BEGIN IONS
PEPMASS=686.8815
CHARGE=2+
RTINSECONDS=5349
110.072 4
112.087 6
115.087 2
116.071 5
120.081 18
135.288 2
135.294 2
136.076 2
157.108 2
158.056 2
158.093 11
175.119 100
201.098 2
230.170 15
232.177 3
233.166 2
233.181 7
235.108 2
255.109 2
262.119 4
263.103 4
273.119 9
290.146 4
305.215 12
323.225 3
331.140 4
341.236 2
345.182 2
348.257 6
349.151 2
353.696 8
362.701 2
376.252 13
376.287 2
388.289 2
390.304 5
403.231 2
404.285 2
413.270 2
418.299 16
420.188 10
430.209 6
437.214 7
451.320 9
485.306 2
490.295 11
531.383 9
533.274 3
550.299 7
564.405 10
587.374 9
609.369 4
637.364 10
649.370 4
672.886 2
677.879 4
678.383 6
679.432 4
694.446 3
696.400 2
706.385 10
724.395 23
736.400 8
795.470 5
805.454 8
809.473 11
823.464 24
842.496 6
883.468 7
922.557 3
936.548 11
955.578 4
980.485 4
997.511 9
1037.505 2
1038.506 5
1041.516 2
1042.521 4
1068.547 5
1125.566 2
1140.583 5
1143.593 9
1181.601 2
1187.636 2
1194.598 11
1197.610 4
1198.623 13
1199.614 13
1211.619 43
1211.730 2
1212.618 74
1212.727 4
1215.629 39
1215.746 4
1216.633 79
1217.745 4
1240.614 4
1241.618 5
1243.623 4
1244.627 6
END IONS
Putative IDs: {"(tmtpro)-ANFSVIFDR": "70%", "(tmtpro)-ANFSVLFDR": "25%"}
Assigned peaks under the best match: 175.119 = y1, 290.146 = y2, 437.214 = y3, 550.299 = y4, 649.370 = y5, 736.400 = y6, 883.468 = y7, 997.511 = y8, 376.252 = b1, 490.295 = b2, 637.364 = b3, 724.395 = b4, 823.464 = b5, 936.548 = b6, 157.108 = y1-H2O, 158.093 = y1-NH3, 273.119 = y2-NH3, 420.188 = y3-NH3, 533.274 = y4-NH3, 980.485 = y8-NH3, 706.385 = b4-H2O, 805.454 = b5-H2O, 348.257 = a1, 609.369 = a3, 696.400 = a4, 795.470 = a5, 677.879 = parent-H2O^2, 331.140 = NFS-H2O internal, 349.151 = NFS internal, 112.087 = imm. R-NH3, 120.081 = imm. F, 305.215 = whole tag, 678.383 = parent-H2O^2+i

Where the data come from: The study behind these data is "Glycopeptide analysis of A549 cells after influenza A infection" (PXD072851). Cells lysed in strong lysis buffer, trypsin digestion, TMT labelling, glycopeptide enrichment with phenylboronic acid beads (glyco proteome), off-line pre-fractionation, nano-LC-MS/MS on Orbitrap (Q Exactive Plus / Exploris 480). Sample details: organism: Homo sapiens; influenza A virus; strain: A549; material: cells; fraction: F14. Enzyme: trypsin. Spectra were acquired by HCD fragmentation.